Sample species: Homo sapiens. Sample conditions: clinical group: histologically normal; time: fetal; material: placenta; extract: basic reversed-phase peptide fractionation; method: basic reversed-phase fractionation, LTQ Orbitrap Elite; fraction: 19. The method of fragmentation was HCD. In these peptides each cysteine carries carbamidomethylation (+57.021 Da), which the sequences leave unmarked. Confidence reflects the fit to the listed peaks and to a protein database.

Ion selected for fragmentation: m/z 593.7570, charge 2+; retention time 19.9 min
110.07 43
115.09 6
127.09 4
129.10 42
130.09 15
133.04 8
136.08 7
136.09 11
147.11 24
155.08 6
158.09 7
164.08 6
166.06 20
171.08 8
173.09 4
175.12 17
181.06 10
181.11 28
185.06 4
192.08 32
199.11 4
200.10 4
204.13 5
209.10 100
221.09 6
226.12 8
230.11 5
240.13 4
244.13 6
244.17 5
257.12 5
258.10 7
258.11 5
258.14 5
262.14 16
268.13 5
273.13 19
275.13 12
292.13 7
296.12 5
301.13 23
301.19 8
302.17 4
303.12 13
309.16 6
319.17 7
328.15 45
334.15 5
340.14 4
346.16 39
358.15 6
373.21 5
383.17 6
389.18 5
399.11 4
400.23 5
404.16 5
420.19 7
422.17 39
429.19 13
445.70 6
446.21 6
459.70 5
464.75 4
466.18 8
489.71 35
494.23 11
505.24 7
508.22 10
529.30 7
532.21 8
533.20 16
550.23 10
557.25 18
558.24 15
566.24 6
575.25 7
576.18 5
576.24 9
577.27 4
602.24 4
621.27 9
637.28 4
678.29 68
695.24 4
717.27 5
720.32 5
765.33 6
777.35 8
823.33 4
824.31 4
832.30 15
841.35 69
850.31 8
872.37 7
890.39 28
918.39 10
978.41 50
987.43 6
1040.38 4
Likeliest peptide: AHHYGAQCDK
Probability correct: 99%
Modifications: only the fixed ones
Calculated monoisotopic mass: 1185.4985 Da
Protein: NADH dehydrogenase [ubiquinone] 1 alpha subcomplex subunit 8 (NDUFA8, P51970)
Location: 29-38
Observed mass: 1185.499 Da
Residues whose order the peaks leave open: none
Matched peaks: 110.07 [H immonium], 129.10 [y1-18], 130.09 [y1-17], 133.04 [C(cam) immonium], 136.08 [Y immonium], 147.11 [y1], 181.11 [a2], 200.10 [internal AQ], 209.10 [b2], 221.09 [internal YG], 244.13 [y2-18], 257.12 [internal GAQ], 262.14 [y2], 273.13 [internal HY-28], 275.13 [internal HH], 292.13 [internal YGA], 301.13 [internal HY], 328.15 [b3-18], 346.16 [b3], 358.15 [internal HYG], 383.17 [b7^2+], 404.16 [y3-18], 420.19 [internal YGAQ], 422.17 [y3], 429.19 [internal HYGA], 489.71 [y8^2+], 532.21 [y4-18], 533.20 [y4-17], 550.23 [y4], 558.24 [y9^2+], 566.24 [b5], 621.27 [y5], 637.28 [b6], 678.29 [y6], 841.35 [y7], 978.41 [y8]